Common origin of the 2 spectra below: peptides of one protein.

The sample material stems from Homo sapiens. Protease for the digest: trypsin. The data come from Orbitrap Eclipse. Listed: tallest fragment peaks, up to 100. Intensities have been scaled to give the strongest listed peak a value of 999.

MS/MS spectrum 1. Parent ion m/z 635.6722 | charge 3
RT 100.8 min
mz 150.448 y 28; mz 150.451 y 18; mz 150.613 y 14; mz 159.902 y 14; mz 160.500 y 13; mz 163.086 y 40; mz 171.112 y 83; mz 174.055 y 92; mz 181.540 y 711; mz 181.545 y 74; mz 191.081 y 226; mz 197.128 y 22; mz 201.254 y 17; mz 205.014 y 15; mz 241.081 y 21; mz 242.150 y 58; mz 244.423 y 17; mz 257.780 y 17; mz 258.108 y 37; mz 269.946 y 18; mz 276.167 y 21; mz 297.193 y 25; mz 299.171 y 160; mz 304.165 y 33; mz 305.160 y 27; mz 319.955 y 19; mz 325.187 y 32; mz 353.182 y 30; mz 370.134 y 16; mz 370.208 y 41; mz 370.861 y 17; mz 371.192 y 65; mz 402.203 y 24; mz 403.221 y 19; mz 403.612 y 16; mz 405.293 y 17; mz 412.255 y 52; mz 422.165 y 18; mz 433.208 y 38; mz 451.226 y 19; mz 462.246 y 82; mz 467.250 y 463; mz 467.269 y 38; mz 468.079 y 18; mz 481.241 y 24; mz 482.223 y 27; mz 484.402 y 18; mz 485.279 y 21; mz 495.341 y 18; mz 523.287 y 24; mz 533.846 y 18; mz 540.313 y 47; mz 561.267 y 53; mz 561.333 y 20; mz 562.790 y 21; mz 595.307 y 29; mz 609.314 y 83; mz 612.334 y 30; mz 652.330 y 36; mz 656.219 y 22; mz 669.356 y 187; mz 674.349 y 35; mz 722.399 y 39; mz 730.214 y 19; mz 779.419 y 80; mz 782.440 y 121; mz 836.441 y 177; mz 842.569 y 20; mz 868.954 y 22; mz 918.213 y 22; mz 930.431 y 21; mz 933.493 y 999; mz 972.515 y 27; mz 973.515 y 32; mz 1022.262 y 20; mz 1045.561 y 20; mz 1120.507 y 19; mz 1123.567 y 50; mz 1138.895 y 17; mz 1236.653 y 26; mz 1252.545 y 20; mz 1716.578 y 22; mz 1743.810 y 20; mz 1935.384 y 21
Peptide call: AVQLQELW(kyn)PGGLFWTR [strong]
Assigned peaks: 171.112 b2, 242.150 internal QL, 258.108 internal QE, 276.167 y2, 299.171 b3, 304.165 internal LW(kyn), 305.160 y4²⁺, 325.187 internal PGGL, 353.182 internal LQE-H2O, 370.208 internal QLQ, 371.192 internal LQE, 412.255 b4, 433.208 internal ELW(kyn), 462.246 y3, 467.250 y8²⁺, 523.287 b5-NH3, 540.313 b5, 561.267 internal QELW(kyn), 609.314 y4, 652.330 b6-NH3, 669.356 b6, 674.349 y11-H2O²⁺, 722.399 y5, 779.419 y6, 782.440 b7, 836.441 y7, 933.493 y8, 972.515 b8, 973.515 b8 isotope, 1123.567 y9, 1236.653 y10

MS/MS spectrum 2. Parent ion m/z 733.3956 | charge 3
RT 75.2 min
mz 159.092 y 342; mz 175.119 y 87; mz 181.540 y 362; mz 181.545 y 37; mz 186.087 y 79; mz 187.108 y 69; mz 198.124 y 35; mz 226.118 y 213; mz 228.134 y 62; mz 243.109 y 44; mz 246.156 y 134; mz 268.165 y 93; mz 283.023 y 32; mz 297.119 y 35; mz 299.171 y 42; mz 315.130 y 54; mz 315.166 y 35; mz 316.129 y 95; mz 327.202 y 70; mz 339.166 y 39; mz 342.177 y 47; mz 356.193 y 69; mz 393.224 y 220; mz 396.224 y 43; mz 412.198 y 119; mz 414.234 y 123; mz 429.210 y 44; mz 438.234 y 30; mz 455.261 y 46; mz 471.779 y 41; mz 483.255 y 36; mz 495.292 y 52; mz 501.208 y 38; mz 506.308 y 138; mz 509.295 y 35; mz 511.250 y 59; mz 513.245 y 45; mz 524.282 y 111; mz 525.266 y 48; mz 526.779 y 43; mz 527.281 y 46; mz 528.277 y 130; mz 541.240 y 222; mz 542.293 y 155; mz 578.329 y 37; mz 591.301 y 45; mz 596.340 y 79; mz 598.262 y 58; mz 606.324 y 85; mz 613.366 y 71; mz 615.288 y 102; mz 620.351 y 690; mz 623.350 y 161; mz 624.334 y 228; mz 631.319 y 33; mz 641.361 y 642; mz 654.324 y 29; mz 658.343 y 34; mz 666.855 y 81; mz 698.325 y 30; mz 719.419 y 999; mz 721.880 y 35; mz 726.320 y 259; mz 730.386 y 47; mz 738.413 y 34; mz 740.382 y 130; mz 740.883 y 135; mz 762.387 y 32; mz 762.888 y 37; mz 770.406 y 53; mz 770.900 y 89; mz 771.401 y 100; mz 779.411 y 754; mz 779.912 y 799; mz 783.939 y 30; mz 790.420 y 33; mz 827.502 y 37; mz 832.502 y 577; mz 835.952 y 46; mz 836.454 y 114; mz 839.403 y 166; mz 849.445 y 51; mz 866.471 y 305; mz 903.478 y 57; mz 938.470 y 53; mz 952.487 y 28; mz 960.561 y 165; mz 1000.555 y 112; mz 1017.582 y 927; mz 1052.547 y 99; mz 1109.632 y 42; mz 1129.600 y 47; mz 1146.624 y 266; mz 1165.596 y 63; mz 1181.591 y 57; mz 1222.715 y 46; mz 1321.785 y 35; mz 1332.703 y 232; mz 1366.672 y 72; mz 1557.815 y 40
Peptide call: VSVQNLPQWEGQLVNLFAR [very strong]
Assigned peaks: 159.092 imm. W, 175.119 y1, 186.087 internal GQ, 187.108 b2, 198.124 internal PQ-CO, 226.118 internal PQ, 228.134 internal VQ, 243.109 internal QN, 246.156 y2, 268.165 b3-H2O, 297.119 internal EGQ-H2O, 299.171 internal GQL, 315.130 internal EGQ, 315.166 internal SVQ, 316.129 internal WE, 327.202 internal LVN, 342.177 internal VQN, 356.193 internal QNL, 393.224 y3, 396.224 b4-H2O, 412.198 internal PQW, 414.234 b4, 429.210 internal SVQN, 455.261 internal VQNL, 501.208 internal QWEG, 506.308 y4, 509.295 y9²⁺, 511.250 b5-NH3, 528.277 b5, 541.240 internal PQWE, 598.262 internal PQWEG, 613.366 a6, 620.351 y5, 623.350 b6-H2O, 624.334 b6-NH3, 641.361 b6, 658.343 y11-NH3²⁺, 666.855 y11²⁺, 719.419 y6, 721.880 y12-H2O²⁺, 726.320 internal PQWEGQ, 738.413 b7, 770.406 y13-H2O²⁺, 770.900 y13-NH3²⁺, 771.401 y13-NH3²⁺ isotope, 779.411 y13²⁺, 779.912 y13²⁺ isotope, 832.502 y7, 835.952 y14²⁺, 849.445 b8-NH3, 866.471 b8, 960.561 y8, 1000.555 y9-NH3, 1017.582 y9, 1052.547 b9, 1129.600 y10-NH3, 1146.624 y10, 1181.591 b10, 1332.703 y11, 1366.672 b12, 1557.815 y13

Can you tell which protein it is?
Proteasome activator complex subunit 4 (PSME4, Q14997).